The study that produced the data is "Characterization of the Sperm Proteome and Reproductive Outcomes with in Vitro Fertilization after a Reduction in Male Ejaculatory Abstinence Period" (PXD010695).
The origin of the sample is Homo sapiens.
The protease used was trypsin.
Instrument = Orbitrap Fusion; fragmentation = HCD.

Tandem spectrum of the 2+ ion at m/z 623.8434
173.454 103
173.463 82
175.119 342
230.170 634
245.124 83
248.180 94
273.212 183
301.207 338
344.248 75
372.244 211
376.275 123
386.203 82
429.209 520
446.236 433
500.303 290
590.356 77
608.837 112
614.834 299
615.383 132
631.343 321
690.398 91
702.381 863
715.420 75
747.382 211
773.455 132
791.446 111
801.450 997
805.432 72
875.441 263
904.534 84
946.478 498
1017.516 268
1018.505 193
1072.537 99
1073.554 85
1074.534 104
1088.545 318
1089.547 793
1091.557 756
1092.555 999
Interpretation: [+229.1629]-AAQMAVPSSR
Estimated confidence: 99%
PTMs: a TMT 6/10/11-plex tag on the N-terminus; Chemical formula: C49[13C]4H92N15[15N]O16S; Calculated monoisotopic mass: 1245.6702 Da; Backbone bonds with an ion: 7 of 9; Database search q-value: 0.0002; Source protein: Sperm microtubule associated protein 2 (SPMAP2, Q9P2T0); Species: Homo sapiens
Peaks accounted for:
m/z 801.45: b6
m/z 702.38: b5
m/z 230.17: cleaved tag
m/z 429.21: y4-NH3
m/z 946.48: y9
m/z 446.24: y4
m/z 175.12: y1
m/z 301.21: b1
m/z 631.34: b4
m/z 614.83: prec-H2O^2
m/z 500.30: b3
m/z 875.44: y8
m/z 372.24: b2
m/z 747.38: y7
m/z 273.21: a1
m/z 773.46: a6
m/z 245.12: y2-NH3
m/z 344.25: a2